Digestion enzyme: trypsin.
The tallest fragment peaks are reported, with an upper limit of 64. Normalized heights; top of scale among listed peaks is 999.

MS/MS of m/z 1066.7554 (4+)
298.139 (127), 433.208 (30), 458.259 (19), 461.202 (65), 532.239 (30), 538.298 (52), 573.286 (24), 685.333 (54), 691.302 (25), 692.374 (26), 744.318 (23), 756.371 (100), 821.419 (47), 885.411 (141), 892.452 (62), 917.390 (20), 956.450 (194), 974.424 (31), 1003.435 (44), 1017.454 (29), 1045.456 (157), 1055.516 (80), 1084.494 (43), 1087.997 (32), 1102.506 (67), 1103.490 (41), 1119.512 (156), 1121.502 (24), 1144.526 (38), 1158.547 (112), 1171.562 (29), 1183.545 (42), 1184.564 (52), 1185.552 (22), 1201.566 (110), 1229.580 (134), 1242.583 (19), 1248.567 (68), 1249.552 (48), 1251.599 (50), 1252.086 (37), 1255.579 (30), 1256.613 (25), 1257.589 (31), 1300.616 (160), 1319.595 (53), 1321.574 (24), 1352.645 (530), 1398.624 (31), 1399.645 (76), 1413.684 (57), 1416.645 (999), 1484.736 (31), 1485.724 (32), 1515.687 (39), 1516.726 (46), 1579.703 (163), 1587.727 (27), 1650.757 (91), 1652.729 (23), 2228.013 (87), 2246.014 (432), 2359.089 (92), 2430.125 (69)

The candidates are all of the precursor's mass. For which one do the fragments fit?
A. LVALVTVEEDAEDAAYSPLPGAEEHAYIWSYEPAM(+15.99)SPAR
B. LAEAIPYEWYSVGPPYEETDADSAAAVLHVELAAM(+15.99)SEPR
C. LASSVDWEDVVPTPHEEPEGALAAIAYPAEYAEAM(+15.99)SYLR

Result: C, LASSVDWEDVVPTPHEEPEGALAAIAYPAEYAEAM(+15.99)SYLR. b and y ion matches: 0 for A, 0 for B and 21 for C.

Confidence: very strong, 99%
Identified fragments: {"y4": 538.298, "y5": 685.333, "y6": 756.371, "y7": 885.411, "y8": 956.450, "y9": 1119.512, "y10": 1248.567, "y11": 1319.595, "y12": 1416.645, "y13": 1579.703, "y14": 1650.757, "y23++": 1251.599, "b5": 458.259, "b6": 573.286, "b9": 1003.435, "b10": 1102.506, "b11": 1201.566, "b20++": 1087.997, "b21": 2246.014, "b22": 2359.089, "b23": 2430.125, "y6-CH4SO": 692.374, "y7-CH4SO": 821.419, "y8-CH4SO": 892.452, "y9-CH4SO": 1055.516, "y10-CH4SO": 1184.564, "y12-CH4SO": 1352.645, "y12-H2O": 1398.624, "y23-H2O++": 1242.583, "b10-H2O": 1084.494, "b21-H2O": 2228.013, "internal PAE": 298.139, "internal YPAE": 461.202, "internal PAEYA": 532.239, "internal PTPHEE": 691.302}